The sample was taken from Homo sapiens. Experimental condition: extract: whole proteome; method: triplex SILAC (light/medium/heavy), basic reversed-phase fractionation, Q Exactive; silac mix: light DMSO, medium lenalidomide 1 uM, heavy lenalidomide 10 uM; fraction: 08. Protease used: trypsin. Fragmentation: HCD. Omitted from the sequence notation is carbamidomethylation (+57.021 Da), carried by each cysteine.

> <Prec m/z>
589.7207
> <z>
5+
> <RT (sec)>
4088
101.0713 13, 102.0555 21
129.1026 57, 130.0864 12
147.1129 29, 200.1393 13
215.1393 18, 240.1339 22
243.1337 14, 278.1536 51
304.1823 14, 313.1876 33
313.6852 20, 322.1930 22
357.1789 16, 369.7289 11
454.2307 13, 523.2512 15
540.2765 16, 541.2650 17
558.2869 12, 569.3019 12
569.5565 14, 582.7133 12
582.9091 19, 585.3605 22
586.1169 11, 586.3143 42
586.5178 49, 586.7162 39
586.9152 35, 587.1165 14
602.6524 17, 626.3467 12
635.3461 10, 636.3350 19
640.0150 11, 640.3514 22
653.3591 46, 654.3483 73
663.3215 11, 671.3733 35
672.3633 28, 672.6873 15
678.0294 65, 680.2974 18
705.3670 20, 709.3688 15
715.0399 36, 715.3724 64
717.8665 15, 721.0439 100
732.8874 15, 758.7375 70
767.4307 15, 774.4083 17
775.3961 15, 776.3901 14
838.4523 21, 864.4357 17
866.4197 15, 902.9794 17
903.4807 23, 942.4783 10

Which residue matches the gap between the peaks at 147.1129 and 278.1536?
gap=131.0407; residue=methionine (M); residue mass=131.0405

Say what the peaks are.
y1 +K at 147.1129, y2 +M at 278.1536, y6 at 705.3670, y12++ at 717.8665, y13++ +I at 774.4083, y14++ +K at 838.4523, y15++ +E at 902.9794, y16+++ +L at 640.0150, y17+++ +N at 678.0294, y18+++ +E at 721.0439, y19+++ +L at 758.7375, b5 at 558.2869, b6 +L at 671.3733, y1-H2O at 129.1026, y1-NH3 at 130.0864, b2-NH3 at 240.1339, b4-NH3 at 454.2307, b5-H2O at 540.2765, b5-NH3 at 541.2650, b6-H2O at 653.3591, b6-NH3 at 654.3483, b7-NH3 at 767.4307, a1 at 101.0713, p-H2O^5 at 586.1169, p-NH3^5 at 586.3143, LE-CO internal at 215.1393, LE internal at 243.1337, LEN internal at 357.1789, imm E at 102.0555, p-NH3^5 M+1 at 586.5178, p-NH3^5 M+2 at 586.7162, p-NH3^5 M+3 at 586.9152, y16+++ M+1 at 640.3514, y15++ M+1 at 903.4807

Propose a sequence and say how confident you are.
QKVDSLLENLEKIEKEQSKQAVEMK (high, 99%)

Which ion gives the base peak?
The peak at m/z 721.0439 belongs to y18+++, i.e. the last 18 residues (ENLEKIEKEQSKQAVEMK), charge 3+.

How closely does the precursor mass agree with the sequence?
The theoretical value, m/z 589.7190, yields a relative error of +2.9 ppm.

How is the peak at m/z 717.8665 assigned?
m/z 717.8665 is identified as y12++, representing the last 12 residues (EKEQSKQAVEMK), charge 2+.

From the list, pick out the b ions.
b5 and b6.